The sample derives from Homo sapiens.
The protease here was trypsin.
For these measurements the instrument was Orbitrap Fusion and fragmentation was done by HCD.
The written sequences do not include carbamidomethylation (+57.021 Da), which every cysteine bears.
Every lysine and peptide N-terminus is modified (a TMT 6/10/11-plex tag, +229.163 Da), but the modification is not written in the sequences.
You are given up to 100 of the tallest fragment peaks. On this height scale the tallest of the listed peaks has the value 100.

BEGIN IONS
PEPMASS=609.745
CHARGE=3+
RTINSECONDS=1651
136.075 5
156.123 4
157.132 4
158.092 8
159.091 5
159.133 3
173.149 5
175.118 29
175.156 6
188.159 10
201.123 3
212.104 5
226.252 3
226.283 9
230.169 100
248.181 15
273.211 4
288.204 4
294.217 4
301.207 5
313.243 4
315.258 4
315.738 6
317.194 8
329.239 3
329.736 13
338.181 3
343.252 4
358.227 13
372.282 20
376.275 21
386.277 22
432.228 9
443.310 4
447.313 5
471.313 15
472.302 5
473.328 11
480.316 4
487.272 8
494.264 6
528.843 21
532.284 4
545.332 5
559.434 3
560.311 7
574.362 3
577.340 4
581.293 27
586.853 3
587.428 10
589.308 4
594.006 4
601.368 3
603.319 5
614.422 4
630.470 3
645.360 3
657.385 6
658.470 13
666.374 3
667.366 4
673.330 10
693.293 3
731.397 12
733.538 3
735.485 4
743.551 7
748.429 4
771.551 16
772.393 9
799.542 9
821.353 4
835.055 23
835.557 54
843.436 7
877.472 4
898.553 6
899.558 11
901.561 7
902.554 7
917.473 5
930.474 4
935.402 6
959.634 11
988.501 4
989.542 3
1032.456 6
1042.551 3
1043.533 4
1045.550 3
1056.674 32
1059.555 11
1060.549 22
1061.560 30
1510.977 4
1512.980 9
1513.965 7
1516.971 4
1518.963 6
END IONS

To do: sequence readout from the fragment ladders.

At charge 3+, a precursor m/z of 609.745 gives a neutral mass of 1826.213 Da.

y ions, from the C-terminus, starting at water plus a proton (19.018):
y1 376.275: +357.257 = K(+229.16)
y2 733.538: +357.263 = K(+229.16)
y4 959.634: +226.096 = maybe E + P; order not shown
y5 1056.674: +97.040 = P
From the final y ion to the whole peptide (MH+): 770.55 = an open gap

The b ladder begins at 1.007 (a proton) and is read from the N-terminus:
b1 587.428: +586.421 = K(+229.16) with the terminal +229.16
b2 658.470: +71.042 = A
b3 771.551: +113.081 = L/I

Result: KALP{226.096}KK, incomplete where a mass is shown. Read L as L or I.

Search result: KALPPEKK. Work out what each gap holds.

226.096 = PE (calculated 226.095)
Whole peptide: calculated 1826.216 Da, measured 1826.213.

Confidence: 0.99
Peaks accounted for:
  230.169 cleaved tag
  294.217 b1(2+)
  329.736 b2(2+)
  376.275 y1
  386.277 b3(2+)
  471.313 y4-18(2+)
  480.316 y4(2+)
  528.843 y5(2+)
  559.434 a1
  587.428 b1
  630.470 a2
  658.470 b2
  733.538 y2
  743.551 a3
  771.551 b3
  959.634 y4
  1056.674 y5